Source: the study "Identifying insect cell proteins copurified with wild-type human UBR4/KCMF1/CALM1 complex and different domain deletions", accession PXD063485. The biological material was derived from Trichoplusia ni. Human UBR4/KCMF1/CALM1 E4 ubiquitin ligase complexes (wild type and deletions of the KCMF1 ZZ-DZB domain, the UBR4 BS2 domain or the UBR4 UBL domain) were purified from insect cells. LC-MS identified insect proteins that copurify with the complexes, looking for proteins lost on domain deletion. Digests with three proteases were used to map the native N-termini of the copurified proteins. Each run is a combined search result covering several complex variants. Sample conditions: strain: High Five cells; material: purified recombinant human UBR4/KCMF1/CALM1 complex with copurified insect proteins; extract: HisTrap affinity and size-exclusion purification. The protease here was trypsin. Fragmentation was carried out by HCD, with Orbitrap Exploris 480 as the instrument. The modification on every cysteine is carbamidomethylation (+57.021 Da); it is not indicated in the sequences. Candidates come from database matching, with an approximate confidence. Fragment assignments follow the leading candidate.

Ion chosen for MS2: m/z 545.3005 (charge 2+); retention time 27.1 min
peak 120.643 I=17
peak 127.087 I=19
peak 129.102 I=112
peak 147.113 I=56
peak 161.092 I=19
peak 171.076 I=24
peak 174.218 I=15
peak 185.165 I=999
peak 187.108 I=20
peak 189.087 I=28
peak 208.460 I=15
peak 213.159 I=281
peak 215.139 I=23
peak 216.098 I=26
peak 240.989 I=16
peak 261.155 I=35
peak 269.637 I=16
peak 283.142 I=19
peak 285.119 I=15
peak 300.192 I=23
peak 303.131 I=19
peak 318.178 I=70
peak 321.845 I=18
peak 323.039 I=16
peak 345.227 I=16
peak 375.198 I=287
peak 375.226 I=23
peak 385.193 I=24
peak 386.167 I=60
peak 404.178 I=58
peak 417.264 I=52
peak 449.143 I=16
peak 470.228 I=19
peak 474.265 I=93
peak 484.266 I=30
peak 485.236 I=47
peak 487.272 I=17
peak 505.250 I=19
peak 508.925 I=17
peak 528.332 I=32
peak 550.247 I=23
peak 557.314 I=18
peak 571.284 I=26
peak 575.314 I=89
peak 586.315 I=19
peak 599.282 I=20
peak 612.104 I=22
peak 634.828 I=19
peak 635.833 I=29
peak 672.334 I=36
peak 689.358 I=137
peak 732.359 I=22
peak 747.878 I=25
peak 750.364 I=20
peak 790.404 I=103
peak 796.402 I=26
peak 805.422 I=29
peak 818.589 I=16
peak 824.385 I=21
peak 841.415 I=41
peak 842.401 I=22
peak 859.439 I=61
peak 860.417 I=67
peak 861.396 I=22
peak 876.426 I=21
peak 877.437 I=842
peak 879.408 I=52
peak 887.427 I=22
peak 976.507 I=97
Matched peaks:
y(1)-H2O: 129.102
y(1): 147.113
internal-ST-CO: 161.092
internal-ST-H2O: 171.076
a(2): 185.165
internal-VS: 187.108
internal-ST: 189.087
b(2): 213.159
internal-TN: 216.098
y(2): 261.155
internal-STN-H2O: 285.119
b(3): 300.192
internal-STN: 303.131
y(3): 318.178
y(4): 375.198
internal-STNT: 404.178
y(5): 474.265
y(6): 575.314
y(7)-NH3: 672.334
y(7): 689.358
y(8): 790.404
y(9)-NH3: 860.417
y(9): 877.437
y(10): 976.507
Match: LVSTNTVGGNK
Estimated confidence: firm
Close rivals: nothing close
Modified residues: none | Monoisotopic mass: 1088.5826 Da | Precursor error: +3.5 ppm | Explained intensity: 76% | Backbone bonds with an ion: 10 of 10 | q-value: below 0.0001 | Organism: Trichoplusia ni | Precursor neutral mass: 1088.586 Da | Order not shown by the fragments: none